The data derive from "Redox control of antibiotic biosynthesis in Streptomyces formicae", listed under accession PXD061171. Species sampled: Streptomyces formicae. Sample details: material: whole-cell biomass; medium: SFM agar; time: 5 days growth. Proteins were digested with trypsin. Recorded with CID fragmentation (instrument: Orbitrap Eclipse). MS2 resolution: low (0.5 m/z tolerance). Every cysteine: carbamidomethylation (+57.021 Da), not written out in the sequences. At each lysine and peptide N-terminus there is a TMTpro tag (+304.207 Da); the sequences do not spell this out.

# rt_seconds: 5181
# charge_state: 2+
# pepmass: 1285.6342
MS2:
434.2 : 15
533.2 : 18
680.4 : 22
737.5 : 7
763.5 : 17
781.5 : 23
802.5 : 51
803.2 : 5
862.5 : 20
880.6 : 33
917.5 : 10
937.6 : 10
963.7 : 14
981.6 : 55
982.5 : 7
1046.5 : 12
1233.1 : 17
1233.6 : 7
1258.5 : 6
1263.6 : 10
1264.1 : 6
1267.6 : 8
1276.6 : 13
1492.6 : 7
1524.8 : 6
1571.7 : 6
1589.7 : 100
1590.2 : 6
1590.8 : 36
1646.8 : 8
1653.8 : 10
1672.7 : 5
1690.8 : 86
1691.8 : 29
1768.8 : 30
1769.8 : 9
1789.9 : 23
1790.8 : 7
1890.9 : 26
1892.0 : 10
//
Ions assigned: 802.5 y7, 917.5 y8, 1046.5 y9, 1492.6 y13, 1589.7 y14, 1690.8 y15, 1789.9 y16, 1890.9 y17, 434.2 b1, 533.2 b2, 680.4 b3, 781.5 b4, 880.6 b5, 981.6 b6, 1524.8 b11, 1653.8 b12, 1768.8 b13, 1258.5 y11-H2O, 1571.7 y14-H2O, 1672.7 y15-H2O, 763.5 b4-H2O, 862.5 b5-H2O, 963.7 b6-H2O, 982.5 b6 M+1, 1691.8 y15 M+1, 1769.8 b13 M+1, 1790.8 y16 M+1, 1892.0 y17 M+1
Top candidate: EVFTVTPTDTEEDWAAVAER
Match confidence: 99%
Also possible: none
Modifications: only the fixed ones; Theoretical neutral mass: 2569.2509 Da; Share of listed intensity explained: 83%; Backbone bonds with an ion: 10 of 19; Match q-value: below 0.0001; Protein match: Uncharacterized protein (KY5_0425, A0A291Q1P0); Taxon: Streptomyces formicae